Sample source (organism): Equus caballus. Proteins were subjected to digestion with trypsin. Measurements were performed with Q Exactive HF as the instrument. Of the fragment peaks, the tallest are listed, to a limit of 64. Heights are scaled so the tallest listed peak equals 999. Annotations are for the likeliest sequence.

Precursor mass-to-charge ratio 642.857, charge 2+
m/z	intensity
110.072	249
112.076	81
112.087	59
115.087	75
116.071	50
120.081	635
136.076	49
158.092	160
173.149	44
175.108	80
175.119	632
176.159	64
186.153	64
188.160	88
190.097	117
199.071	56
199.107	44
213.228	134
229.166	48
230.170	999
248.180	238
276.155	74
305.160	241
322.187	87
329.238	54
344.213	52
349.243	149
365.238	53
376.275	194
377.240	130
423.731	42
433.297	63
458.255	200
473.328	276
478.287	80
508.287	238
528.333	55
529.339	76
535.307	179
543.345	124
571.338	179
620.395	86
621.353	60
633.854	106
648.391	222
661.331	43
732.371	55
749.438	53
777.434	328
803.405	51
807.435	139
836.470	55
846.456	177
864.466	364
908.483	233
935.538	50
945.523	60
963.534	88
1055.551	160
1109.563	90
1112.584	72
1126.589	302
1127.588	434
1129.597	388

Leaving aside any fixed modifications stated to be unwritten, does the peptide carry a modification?
Yes. Mods: a TMT 6/10/11-plex tag on the N-terminus.

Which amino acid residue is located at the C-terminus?
Arginine, i.e. R.

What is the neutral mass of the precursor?
Subtract 1.00728 from the m/z and multiply the result by 2: 1283.699 Da.

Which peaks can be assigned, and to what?
intact tag	230.170
imm. F	120.081
y1	175.119
b6	864.466
b5	777.434
y2-NH3	305.160
y4	508.287
y8	908.483
b4	648.391
b3	535.307
b6-H2O	846.456
y1-NH3	158.092
a1	349.243
y7	807.435
b1	377.240
precursor-H2O^2	633.854
b7	963.534
y2	322.187
a4	620.395
b2	478.287
b7-H2O	945.523
imm. R-NH3	112.087
a6	836.470
a5	749.438
a7	935.538

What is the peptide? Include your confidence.
[TMT6plex]-FTGLESVFR (99%)

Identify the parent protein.
15-oxoprostaglandin 13-reductase (PTGR3, F6W1Z7), residues 343 to 351 (not unique: other genes encoding it, 1).

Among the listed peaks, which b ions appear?
b1, b2, b3, b4, b5, b6 and b7.

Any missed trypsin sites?
No.